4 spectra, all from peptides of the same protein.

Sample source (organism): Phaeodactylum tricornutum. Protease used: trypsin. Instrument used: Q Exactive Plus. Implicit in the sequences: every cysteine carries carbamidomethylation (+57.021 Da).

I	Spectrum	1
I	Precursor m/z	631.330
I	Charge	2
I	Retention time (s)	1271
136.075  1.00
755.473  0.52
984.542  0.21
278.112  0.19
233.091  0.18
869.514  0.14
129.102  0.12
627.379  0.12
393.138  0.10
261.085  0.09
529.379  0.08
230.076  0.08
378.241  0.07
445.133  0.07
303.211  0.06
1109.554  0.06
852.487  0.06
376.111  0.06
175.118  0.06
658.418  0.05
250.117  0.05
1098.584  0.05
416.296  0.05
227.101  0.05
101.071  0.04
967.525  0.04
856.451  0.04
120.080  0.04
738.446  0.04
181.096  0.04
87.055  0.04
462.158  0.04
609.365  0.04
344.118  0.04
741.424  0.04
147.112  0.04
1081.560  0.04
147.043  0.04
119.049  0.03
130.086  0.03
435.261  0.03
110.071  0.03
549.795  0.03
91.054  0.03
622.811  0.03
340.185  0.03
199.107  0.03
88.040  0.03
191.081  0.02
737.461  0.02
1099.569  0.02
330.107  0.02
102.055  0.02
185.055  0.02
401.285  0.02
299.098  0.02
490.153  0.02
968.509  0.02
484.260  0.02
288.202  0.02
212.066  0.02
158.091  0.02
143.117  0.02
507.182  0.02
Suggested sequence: YNDNPELLRK (99%)
Matched peaks: immonium N 87.055, immonium D 88.040, immonium E 102.055, y1-H2O 129.102, y1-NH3 130.086, immonium Y 136.075, y1 147.112, internal PE-CO 199.107, internal PE 227.101, internal ND 230.076, a2 250.117, b2-NH3 261.085, b2 278.112, y2 303.211, internal PEL 340.185, internal NDN 344.118, b3-NH3 376.111, y6++ 378.241, b3 393.138, y3 416.296, y7++ 435.261, y8-NH3++ 484.260, b4-NH3 490.153, b4 507.182, y4 529.379, y9++ 549.795, internal PELLR 609.365, parent-NH3++ 622.811, y5 658.418, y6-H2O 737.461, y6-NH3 738.446, y6 755.473, y7-NH3 852.487, y7 869.514, y8 984.542, y9-NH3 1081.560, y9 1098.584

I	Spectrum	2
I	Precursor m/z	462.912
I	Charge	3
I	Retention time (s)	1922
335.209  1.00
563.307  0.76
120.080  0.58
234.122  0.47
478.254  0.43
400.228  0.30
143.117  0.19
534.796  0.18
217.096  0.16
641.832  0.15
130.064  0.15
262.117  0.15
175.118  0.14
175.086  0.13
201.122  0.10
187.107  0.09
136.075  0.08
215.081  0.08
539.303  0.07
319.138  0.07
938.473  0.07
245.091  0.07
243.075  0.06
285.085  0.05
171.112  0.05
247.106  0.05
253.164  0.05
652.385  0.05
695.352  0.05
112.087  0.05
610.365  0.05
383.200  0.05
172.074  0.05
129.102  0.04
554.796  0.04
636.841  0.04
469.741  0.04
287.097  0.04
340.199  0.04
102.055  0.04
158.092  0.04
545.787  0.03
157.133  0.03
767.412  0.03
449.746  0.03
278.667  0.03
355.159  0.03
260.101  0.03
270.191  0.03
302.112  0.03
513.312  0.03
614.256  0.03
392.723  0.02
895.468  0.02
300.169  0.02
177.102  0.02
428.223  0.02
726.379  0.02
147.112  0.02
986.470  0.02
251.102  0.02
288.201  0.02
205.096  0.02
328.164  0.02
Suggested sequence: NFGIGNDIRPAGR (99%)
Matched peaks: immonium R-NH3 112.087, immonium F 120.080, internal GI-CO 143.117, y1-NH3 158.092, internal GI 171.112, y1 175.118, internal FG-CO 177.102, internal FG 205.096, a2 234.122, b2-NH3 245.091, b2 262.117, internal IR 270.191, y5++ 278.667, internal GND 287.097, b3-NH3 302.112, b3 319.138, y6++ 335.209, y4-NH3 383.200, y7++ 392.723, y4 400.228, y8++ 449.746, y9-NH3++ 469.741, y9++ 478.254, y10++ 534.796, y5-NH3 539.303, y11-NH3++ 554.796, y11++ 563.307, y12++ 636.841, y6-NH3 652.385, y7-NH3 767.412, y9-NH3 938.473

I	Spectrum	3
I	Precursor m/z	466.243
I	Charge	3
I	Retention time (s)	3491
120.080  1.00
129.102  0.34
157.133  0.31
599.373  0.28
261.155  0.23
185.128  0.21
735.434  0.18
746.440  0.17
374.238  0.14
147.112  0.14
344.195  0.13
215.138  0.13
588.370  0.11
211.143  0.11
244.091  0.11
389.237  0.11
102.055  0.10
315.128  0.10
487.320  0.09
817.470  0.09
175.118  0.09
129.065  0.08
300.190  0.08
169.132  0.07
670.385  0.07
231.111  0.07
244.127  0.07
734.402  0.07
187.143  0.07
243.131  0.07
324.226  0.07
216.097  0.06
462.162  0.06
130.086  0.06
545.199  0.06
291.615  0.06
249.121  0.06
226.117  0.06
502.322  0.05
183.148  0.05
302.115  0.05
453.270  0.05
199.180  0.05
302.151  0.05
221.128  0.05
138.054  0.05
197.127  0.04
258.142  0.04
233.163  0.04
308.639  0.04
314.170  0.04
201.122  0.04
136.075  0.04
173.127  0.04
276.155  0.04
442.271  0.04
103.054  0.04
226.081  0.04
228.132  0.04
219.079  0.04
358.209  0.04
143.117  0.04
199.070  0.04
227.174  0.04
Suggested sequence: NEAM(ox)TVFTLLNK (99%)
Matched peaks: immonium E 102.055, immonium F 120.080, y1-H2O 129.102, y1-NH3 130.086, y1 147.112, a2 216.097, b2-H2O 226.081, b2 244.091, y2-NH3 244.127, y2 261.155, b3 315.128, y3 374.238, b4 462.162, y4 487.320, b5-H2O 545.199, y5 588.370, y6 735.434, y7-NH3 817.470

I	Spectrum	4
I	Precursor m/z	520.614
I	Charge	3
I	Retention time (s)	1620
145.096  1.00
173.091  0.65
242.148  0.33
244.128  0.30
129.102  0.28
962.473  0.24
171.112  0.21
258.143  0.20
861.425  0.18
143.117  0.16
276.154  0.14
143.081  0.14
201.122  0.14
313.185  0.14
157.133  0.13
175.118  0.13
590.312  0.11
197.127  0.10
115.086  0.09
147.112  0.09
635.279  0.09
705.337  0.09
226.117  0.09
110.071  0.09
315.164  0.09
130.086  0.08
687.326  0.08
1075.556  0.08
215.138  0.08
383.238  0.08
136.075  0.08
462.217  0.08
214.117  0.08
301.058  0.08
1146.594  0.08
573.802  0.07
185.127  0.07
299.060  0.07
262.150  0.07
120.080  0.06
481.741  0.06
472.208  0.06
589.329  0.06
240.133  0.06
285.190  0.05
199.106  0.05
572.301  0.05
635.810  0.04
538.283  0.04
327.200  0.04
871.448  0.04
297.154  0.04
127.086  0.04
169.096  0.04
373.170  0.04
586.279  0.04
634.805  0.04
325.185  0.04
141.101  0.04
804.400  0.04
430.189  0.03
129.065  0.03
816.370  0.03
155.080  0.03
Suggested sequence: TAAAVALTGVDKADEK (99%)
Matched peaks: internal AA-CO 115.086, y1-H2O 129.102, y1-NH3 130.086, internal AA 143.081, internal AV-CO 143.117, a2 145.096, y1 147.112, b2-H2O 155.080, internal AL-CO 157.133, internal AV 171.112, b2 173.091, internal AL 185.127, internal LT-H2O 197.127, internal AAA 214.117, internal LT 215.138, b3-H2O 226.117, internal AAV 242.148, b3 244.128, y2-H2O 258.143, y2 276.154, b4-H2O 297.154, internal AAAV 313.185, b4 315.164, y3-H2O 373.170, internal DKAD 430.189, y4 462.217, y9++ 481.741, y10++ 538.283, y5-H2O 572.301, y11++ 573.802, y5 590.312, y6-H2O 687.326, y6 705.337, y7 804.400, y8 861.425, y9 962.473, y10 1075.556, y11 1146.594

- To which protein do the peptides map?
  60S ribosomal protein L7a (PHATRDRAFT_23079, B7GA10).

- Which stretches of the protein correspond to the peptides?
  NFGIGNDIRPAGR (29-41), NEAMTVFTLLNK (82-93), TAAAVALTGVDKADEK (187-202), YNDNPELLRK (215-224).

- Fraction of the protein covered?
  20% of the sequence (51 out of 259 residues).